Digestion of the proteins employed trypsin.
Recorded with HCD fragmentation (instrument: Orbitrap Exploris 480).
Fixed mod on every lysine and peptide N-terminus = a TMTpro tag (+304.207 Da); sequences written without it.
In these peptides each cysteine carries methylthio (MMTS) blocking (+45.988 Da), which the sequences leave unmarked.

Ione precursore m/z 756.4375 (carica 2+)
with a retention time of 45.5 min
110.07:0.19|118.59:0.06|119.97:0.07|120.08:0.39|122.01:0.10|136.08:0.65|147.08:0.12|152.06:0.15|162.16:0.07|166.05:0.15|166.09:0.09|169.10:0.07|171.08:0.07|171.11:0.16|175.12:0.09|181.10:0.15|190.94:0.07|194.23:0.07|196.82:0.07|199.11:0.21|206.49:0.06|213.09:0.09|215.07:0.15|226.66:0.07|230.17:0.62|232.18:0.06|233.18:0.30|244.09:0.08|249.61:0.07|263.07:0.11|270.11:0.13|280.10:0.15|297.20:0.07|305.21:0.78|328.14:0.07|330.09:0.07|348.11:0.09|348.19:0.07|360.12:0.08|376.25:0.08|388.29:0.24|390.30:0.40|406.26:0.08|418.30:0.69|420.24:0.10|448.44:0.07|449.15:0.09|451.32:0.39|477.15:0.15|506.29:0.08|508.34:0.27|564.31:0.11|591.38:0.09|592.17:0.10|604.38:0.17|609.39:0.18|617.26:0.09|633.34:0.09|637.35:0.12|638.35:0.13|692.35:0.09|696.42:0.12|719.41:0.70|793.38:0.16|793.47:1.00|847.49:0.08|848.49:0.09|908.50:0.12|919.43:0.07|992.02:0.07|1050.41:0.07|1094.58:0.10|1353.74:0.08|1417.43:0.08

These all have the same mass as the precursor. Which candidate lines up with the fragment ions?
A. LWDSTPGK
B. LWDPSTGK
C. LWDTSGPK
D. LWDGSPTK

LWDPSTGK, candidate B. b and y ion matches: 8 for A, 10 for B, 7 for C and 7 for D.

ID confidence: near certain
Marked peaks:
cleaved tag	305.21
a1	390.30
b1	418.30
y1	451.32
y2	508.34
y3-H2O	591.38
b2	604.38
y3	609.39
y4	696.42
b3	719.41
y5	793.47
y6	908.50
y7	1094.58